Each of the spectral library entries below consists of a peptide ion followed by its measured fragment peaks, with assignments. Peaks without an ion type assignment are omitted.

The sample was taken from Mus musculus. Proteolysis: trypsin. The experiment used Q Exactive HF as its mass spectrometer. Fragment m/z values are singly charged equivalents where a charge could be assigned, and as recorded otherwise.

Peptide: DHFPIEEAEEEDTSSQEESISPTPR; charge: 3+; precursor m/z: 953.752
175.119 3 y1
241.082 4 int. EE-H2O
253.094 9 b2
255.145 2 y2-NH3
259.092 4 int. EE
272.172 8 y2
346.125 3 int. EDT
400.162 18 b3
470.273 27 y4
557.305 100 y5
670.388 9 y6
757.422 6 y7
771.815 4 b13++
868.385 6 b7
886.460 8 y8
939.423 6 b8
987.389 3 b17++
1015.506 22 y9
1068.460 13 b9
1086.425 3 b19-H2O++
1326.554 5 b11
1542.621 5 b13
Match confidence: very high, 99%

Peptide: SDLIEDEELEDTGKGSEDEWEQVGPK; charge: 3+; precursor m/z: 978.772
175.071 2 a2
203.066 7 b2
243.134 2 int. IE
244.166 4 y2
245.077 2 int. ED
287.172 2 int. TGK
288.155 5 a3
301.187 13 y3
316.150 49 b3
358.161 3 int. IED
374.120 3 int. EDE
383.229 3 y4-NH3
400.255 4 y4
401.239 4 a4
429.234 7 b4
528.314 3 y5
558.277 2 b5
657.357 3 y6
843.436 3 y7
972.478 6 y8
1057.977 2 y19-H2O++
1087.505 3 y9
1303.583 2 y11
1360.604 17 y12
1545.717 9 y14
1646.764 17 y15
1761.795 13 y16
1890.834 11 y17
2003.920 18 y18
2132.965 12 y19
2243.985 5 y20-H2O
2262.009 18 y20
2360.017 6 y21-NH3
2377.034 46 y21
2488.063 31 y22-H2O
2506.076 100 y22
2601.156 2 y23-H2O
2619.162 35 y23
2732.240 6 y24
Match confidence: very high, 99%